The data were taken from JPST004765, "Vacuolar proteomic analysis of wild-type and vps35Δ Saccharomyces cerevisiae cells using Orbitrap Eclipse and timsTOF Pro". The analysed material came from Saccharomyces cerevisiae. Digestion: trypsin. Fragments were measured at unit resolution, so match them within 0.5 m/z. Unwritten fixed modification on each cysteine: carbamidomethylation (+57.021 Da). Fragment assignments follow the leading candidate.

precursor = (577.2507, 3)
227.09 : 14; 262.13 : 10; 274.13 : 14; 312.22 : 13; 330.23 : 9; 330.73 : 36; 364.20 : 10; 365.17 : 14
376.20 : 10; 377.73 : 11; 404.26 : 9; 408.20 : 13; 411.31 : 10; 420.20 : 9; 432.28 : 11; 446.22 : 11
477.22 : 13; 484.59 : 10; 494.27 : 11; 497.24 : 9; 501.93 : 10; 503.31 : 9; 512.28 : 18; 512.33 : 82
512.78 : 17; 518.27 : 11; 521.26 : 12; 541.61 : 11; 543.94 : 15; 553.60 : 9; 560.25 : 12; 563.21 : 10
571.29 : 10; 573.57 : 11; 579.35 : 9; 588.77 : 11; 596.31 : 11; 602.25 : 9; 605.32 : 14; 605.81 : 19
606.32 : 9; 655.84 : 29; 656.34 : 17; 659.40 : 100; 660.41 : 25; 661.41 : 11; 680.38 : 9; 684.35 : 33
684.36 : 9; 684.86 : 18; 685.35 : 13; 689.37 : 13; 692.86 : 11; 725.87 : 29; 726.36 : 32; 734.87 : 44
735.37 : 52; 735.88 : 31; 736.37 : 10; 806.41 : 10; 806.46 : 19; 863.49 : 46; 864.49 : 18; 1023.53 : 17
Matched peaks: 312.22 -> y2, 411.31 -> y3, 512.33 -> y4, 659.40 -> y5, 330.23 -> y5++, 806.46 -> y6, 863.49 -> y7, 432.28 -> y7++, 1023.53 -> y8, 605.32 -> y10++, 655.84 -> y11++, 684.35 -> y12++, 734.87 -> y13++, 262.13 -> b2, 420.20 -> b4, 521.26 -> b5, 494.27 -> y4-H2O, 560.25 -> b6-H2O, 503.31 -> b5-H2O or y8-H2O++, 571.29 -> prec-H2O+++, 864.49 -> y7 isotope
Sequences that fit:
1. TCTGTGECGFFTVHR (99%)
PTMs: only the fixed ones | Molecular formula: C72H108N22O24S2 | Calculated mass: 1728.7348 Da | Mass error: -2.6 ppm | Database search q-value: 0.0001 | Protein match: Membrane protein TMS1 (TMS1, Q12116) | Residues: 73-87 | Protein's organism: Saccharomyces cerevisiae | Precursor neutral mass: 1728.730 Da